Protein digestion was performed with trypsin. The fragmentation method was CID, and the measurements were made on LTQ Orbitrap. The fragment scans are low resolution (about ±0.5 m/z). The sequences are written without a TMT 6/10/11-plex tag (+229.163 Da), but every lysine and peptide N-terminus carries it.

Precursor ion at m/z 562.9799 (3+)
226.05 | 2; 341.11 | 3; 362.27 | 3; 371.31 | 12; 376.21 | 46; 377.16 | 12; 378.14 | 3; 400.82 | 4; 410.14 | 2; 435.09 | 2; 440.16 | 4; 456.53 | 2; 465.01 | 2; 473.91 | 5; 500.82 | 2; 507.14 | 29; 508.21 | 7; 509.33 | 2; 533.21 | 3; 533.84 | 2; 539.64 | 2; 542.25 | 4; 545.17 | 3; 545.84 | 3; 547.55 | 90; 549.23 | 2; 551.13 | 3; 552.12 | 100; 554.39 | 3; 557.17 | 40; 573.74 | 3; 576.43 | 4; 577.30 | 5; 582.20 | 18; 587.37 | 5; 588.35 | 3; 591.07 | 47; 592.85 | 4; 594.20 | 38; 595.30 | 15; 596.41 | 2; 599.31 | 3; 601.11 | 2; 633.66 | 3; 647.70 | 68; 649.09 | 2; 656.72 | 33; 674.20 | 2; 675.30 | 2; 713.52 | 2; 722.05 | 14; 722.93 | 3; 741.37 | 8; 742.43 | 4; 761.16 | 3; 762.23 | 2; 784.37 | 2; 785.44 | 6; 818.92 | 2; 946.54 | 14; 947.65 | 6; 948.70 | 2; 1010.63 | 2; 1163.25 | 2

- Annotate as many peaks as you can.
  y1 = 376.21, y3 = 594.20, y4 = 741.37, y4²⁺ = 371.31, y5²⁺ = 435.09, b2 = 440.16, b3 = 587.37, b7 = 946.54, b7²⁺ = 473.91, b8²⁺ = 547.55, b9²⁺ = 591.07, b10²⁺ = 656.72, y3-NH3 = 577.30, y2 or y7²⁺ = 507.14, b9-H2O²⁺ or b9-NH3²⁺ = 582.20, p-H2O³⁺ = 557.17, y1 13C = 377.16, y3 13C = 595.30, y4 13C = 742.43, b7 13C = 947.65

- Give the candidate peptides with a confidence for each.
  PLFSSGQFSMK, probability 0.99

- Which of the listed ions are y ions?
  y1, y3, y4 and y5.

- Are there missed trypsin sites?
  Missed sites: 0.

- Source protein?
  Outer kinetochore KNL1 complex subunit KNL1 (KNL1, Q8NG31), residues 727 to 737.

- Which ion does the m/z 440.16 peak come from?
  What appears at m/z 440.16 is b2, namely the first 2 residues (PL), charge 1+.